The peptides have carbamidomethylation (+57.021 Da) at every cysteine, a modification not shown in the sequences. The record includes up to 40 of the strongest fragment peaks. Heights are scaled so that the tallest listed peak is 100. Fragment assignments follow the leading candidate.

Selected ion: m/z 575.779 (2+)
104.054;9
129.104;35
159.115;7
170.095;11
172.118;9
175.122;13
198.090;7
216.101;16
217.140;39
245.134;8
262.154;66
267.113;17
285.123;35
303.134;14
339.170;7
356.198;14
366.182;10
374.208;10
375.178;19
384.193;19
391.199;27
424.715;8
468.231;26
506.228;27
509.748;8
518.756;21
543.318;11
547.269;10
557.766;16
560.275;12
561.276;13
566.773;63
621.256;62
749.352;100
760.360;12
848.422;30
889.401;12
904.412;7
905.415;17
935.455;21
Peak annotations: y1 +R at 175.122, y2 +S at 262.154, y3 +E at 391.199, y4 +D at 506.228, y5 +D at 621.256, y6 +K at 749.352, y6²⁺ at 375.178, y7 +V at 848.422, y7²⁺ at 424.715, y8 +S at 935.455, y8²⁺ at 468.231, y9²⁺ +T at 518.756, y10²⁺ +G at 547.269, b3 +GGT at 216.101, b4 +S at 303.134, b8 at 760.360, b9 +E at 889.401, y9-H2O²⁺ at 509.748, b3-H2O at 198.090, b4-H2O at 285.123, b5-H2O at 384.193, p-H2O²⁺ at 566.773
Best hit: GGTSVKDDESR
Match probability: 99%
Mods: none; Elemental formula: C44H75N15O21; Organism: Carnobacterium maltaromaticum; Peptide ends: one end was not made by the enzyme; Residues whose order the peaks leave open: none

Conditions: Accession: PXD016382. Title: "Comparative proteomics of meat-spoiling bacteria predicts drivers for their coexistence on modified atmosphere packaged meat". Five meat-spoiling bacteria (Brochothrix thermosphacta and four lactic acid bacteria of the genera Carnobacterium and Leuconostoc) were grown in a meat simulation medium under constant aeration with air, 100% N2, 30% CO2/70% O2 or 30% CO2/70% N2. The study asks how oxygen and carbon dioxide reshape each species' proteome, using label-free quantitative proteomics of exponential-phase cells from triplicate cultures. Recorded for this sample: material: bacterial cells; medium: meat simulation medium; time: exponential growth phase. The protease used was trypsin. Run on Q Exactive HF-X, fragmented with HCD.